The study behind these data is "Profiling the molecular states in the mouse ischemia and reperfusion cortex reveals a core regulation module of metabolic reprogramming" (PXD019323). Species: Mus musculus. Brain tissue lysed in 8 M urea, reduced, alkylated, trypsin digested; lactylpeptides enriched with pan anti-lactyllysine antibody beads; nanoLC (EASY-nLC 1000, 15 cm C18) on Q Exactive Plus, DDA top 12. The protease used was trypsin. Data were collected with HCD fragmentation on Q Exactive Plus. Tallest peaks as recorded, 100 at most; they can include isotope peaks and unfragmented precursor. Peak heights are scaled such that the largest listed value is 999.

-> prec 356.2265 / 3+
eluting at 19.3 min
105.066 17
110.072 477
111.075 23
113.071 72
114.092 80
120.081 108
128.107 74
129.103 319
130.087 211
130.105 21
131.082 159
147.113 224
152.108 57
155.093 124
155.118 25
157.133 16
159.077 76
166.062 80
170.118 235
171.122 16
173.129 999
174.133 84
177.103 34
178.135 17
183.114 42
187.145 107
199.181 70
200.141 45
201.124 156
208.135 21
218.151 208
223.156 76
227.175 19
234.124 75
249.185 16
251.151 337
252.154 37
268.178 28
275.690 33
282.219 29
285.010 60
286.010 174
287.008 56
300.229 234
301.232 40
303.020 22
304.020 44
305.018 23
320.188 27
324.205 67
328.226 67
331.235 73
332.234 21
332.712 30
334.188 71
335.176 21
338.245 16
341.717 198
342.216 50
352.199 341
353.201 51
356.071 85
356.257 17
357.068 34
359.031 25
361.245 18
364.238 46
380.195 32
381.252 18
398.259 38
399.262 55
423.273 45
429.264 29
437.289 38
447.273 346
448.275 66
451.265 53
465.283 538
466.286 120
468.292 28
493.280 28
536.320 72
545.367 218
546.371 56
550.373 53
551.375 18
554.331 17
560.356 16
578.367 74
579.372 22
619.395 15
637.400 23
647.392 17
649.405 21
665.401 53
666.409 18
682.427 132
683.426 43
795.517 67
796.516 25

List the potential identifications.
1. ASILHK[+86.0368]IAK (fairly high)

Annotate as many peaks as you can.
147.11,y1
218.15,y2
331.24,y3
545.37,y4
682.43,y5
341.72,y5²⁺
795.52,y6
398.26,y6²⁺
159.08,b2
129.10,y1-H2O
130.09,y1-NH3
200.14,y2-H2O
201.12,y2-NH3
665.40,y5-NH3
131.08,a2
364.24,int(ILH)
399.26,int(K[+86.0368]IA)
451.27,int(SILH)
465.28,int(LHK[+86.0368])
536.32,int(HK[+86.0368]IA)
578.37,int(ILHK[+86.0368])
110.07,Imm-H
111.08,Imm-H 13C
130.11,y1-H2O 13C
342.22,y5²⁺ 13C
466.29,int(LHK[+86.0368]) 13C
546.37,y4 13C
579.37,int(ILHK[+86.0368]) 13C
666.41,y5-NH3 13C
683.43,y5 13C
796.52,y6 13C

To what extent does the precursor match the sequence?
The error is +2.8 ppm relative to the theoretical m/z of 356.2255.

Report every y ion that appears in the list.
y1, y2, y3, y4, y5 and y6.

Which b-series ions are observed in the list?
b2.